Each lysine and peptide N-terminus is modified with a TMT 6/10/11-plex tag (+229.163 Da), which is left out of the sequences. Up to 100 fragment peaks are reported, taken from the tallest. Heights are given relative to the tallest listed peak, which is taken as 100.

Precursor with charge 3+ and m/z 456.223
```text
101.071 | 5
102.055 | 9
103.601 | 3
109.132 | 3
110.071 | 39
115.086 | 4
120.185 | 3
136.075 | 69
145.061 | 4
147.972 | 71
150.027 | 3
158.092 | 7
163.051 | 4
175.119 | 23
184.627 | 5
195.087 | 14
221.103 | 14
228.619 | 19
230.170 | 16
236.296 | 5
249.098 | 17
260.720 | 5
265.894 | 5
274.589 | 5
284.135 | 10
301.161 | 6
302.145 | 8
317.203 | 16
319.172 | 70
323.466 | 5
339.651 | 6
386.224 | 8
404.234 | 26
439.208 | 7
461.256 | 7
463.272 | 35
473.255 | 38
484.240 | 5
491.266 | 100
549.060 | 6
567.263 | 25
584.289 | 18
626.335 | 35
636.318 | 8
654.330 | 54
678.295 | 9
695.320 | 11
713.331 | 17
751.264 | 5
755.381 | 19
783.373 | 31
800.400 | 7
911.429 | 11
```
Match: SSSYEQHGSR
Probability correct: 0.99
PTMs: only the fixed ones
Theoretical neutral mass: 1365.6476 Da
Share of listed intensity explained: 79%
Bond coverage: 8 of 9
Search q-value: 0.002
Species: Homo sapiens
Observed mass: 1365.647 Da
Specificity: one end was not made by the enzyme
Stretches of unproven order: G8-S9
Fragment matches:
  101.071 immonium Q
  102.055 immonium E
  110.071 immonium H
  136.075 immonium Y
  145.061 internal-GS
  158.092 y1-NH3
  175.119 y1
  195.087 internal-HG
  228.619 y4++
  230.170 cleaved tag
  284.135 y5-NH3++
  301.161 y3-H2O
  302.145 y3-NH3
  317.203 b1
  319.172 y3
  386.224 b2-H2O
  404.234 b2
  439.208 y4-NH3
  463.272 a3
  473.255 b3-H2O
  491.266 b3
  567.263 y5-NH3
  584.289 y5
  626.335 a4
  636.318 b4-H2O
  654.330 b4
  695.320 y6-H2O
  713.331 y6
  755.381 a5
  783.373 b5
  911.429 b6

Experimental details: Sample origin: Canis lupus familiaris. Experimental condition: strain: MDCK-II. Proteins were subjected to digestion with trypsin. The mass spectrometer used for acquisition was Orbitrap Fusion Lumos.